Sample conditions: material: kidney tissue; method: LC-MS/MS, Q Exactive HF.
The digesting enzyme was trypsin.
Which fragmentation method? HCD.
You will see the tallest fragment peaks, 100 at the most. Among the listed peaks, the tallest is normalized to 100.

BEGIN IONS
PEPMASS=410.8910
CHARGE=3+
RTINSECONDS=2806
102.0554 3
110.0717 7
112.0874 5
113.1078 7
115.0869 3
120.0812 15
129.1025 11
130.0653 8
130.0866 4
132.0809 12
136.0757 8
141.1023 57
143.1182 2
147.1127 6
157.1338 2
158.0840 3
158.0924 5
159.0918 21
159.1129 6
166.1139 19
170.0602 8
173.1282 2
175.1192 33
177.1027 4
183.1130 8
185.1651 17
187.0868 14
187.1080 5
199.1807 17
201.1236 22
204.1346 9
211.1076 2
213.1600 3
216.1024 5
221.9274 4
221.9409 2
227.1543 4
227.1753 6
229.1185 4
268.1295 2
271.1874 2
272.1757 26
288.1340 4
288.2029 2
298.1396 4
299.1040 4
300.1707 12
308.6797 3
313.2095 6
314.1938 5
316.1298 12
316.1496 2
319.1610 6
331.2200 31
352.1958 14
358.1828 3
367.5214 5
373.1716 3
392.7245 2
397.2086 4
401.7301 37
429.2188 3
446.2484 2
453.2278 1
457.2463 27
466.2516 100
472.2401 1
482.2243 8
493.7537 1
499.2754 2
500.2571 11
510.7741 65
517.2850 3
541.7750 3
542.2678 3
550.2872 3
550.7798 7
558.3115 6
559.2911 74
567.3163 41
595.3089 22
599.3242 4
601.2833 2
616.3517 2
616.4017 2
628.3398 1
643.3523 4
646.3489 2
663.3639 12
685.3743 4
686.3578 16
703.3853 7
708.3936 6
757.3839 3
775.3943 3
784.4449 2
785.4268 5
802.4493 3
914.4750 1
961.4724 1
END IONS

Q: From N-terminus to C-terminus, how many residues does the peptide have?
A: 10 residues in total.

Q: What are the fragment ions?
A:
175.12 → y1 +R
331.22 → y2 +R
166.11 → y2^2
446.25 → y3 +D
517.29 → y4 +A
616.35 → y5 +V
308.68 → y5^2
703.39 → y6 +S
352.20 → y6^2
802.45 → y7 +V
401.73 → y7^2
466.25 → y8^2 +E
559.29 → y9^2 +W
300.17 → b2 +LW
785.43 → b7
158.09 → y1-NH3
313.21 → y2-H2O
314.19 → y2-NH3
499.28 → y4-H2O
500.26 → y4-NH3
599.32 → y5-NH3
685.37 → y6-H2O
686.36 → y6-NH3
784.44 → y7-H2O
392.72 → y7-H2O^2
914.48 → y8-NH3
457.25 → y8-H2O^2
550.29 → y9-H2O^2
550.78 → y9-NH3^2
272.18 → a2
159.11 → internal VS-CO
187.11 → internal VS
201.12 → internal EV-CO
211.11 → internal EV-H2O
229.12 → internal EV
288.13 → internal WE-CO
298.14 → internal EVS-H2O
316.13 → internal WE
316.15 → internal EVS
373.17 → internal SVAD
102.06 → imm. E
112.09 → imm. R-NH3
159.09 → imm. W

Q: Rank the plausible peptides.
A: LWEVSVADRR
Conf.: 0.99
Competing matches: none in contention

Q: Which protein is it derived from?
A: NF-kappa-B inhibitor-interacting Ras-like protein 2 (NKIRAS2, Q9NYR9), residues 146 to 155.

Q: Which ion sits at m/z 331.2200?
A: The ion y2 accounts for m/z 331.2200: the last 2 residues (RR), charge 1+.

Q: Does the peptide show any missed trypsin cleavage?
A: 1 (after R9).

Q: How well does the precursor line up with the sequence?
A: The expected m/z is 410.8912, making the error -0.4 ppm.